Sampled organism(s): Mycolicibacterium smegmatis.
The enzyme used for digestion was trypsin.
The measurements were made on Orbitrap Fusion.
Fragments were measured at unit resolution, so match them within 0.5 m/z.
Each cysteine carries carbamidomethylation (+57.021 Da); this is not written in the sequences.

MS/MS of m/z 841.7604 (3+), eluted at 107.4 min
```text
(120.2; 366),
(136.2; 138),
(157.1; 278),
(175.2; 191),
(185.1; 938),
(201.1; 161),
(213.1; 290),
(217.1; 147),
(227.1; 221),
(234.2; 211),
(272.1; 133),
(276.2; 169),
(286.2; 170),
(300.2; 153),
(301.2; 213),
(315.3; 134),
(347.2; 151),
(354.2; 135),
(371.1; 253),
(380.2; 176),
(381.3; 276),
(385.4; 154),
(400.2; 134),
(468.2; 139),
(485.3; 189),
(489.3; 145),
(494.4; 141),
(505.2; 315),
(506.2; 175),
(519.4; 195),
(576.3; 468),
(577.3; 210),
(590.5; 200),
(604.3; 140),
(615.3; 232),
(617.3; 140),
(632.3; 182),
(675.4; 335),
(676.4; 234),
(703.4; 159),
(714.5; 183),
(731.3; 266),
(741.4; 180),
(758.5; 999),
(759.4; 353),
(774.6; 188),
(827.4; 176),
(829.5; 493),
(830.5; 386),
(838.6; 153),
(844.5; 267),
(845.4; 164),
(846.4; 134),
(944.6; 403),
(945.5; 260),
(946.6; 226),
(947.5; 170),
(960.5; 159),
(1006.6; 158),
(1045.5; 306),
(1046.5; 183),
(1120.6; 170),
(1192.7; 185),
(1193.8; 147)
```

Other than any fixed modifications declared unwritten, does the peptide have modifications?
None.

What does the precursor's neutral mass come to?
Neutral mass: 2522.259 Da; formula: (m/z − 1.00728) × 3.

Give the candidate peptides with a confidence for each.
VIPSDANFVLFGAFTDAPATWQR
Probability: 99%

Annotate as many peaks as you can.
120.2: F immonium
157.1: y1-H2O
175.2: y1
185.1: a2
213.1: b2
489.3: y3
590.5: y4
632.3: y11^2
741.4: y6-NH3
758.5: y6
759.4: y6 13C
827.4: b8-NH3
829.5: y7
844.5: b8
845.4: b8 13C
944.6: y8
945.5: y8 13C
1006.6: y18^2
1045.5: y9
1046.5: y9 13C
1192.7: y10
1193.8: y10 13C